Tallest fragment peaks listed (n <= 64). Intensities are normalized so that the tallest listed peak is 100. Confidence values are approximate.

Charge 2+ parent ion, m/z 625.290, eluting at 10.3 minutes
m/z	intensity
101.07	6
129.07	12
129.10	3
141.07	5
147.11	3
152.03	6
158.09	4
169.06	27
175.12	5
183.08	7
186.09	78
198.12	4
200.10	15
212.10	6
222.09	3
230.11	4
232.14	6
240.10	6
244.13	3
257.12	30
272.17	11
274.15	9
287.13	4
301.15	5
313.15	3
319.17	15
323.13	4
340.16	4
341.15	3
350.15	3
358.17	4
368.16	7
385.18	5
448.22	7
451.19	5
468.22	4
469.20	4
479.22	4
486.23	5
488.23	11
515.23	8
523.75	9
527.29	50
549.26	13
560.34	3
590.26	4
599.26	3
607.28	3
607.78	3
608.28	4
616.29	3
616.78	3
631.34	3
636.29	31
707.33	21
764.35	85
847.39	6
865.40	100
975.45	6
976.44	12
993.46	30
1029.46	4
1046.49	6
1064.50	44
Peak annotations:
ion	m/z
imm. Q	101.07
GA internal	129.07
a2	158.09
b2-NH3	169.06
y1	175.12
b2	186.09
QA internal	200.10
QT-H2O internal	212.10
QT internal	230.11
y2	232.14
b3-NH3	240.10
b3	257.12
QTG internal	287.13
AQT internal	301.15
y3	319.17
AQTG internal	358.17
b4-NH3	368.16
b4	385.18
y4	448.22
b5-H2O	468.22
b5-NH3	469.20
b5	486.23
y10-H2O(2+)	488.23
y11-H2O(2+)	523.75
y5	549.26
p-H2O(2+)	616.29
p-NH3(2+)	616.78
y6	636.29
y7	707.33
y8	764.35
y9-H2O	847.39
y9	865.40
y10-H2O	975.45
y10-NH3	976.44
y10	993.46
y11-H2O	1046.49
y11	1064.50
Match: GQAQTGASTESGR (secure, 99%)
Modified residues: none; Chemical formula: C47H80N18O22; Calculated mass: 1248.5695 Da; Matched intensity: 79%; Protein match: Cornulin (CRNN, Q9UBG3); Residues: 402-414; Protein's organism: Homo sapiens; Neutral mass: 1248.565 Da

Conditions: Species sampled: Homo sapiens. The peptide ions were fragmented by HCD.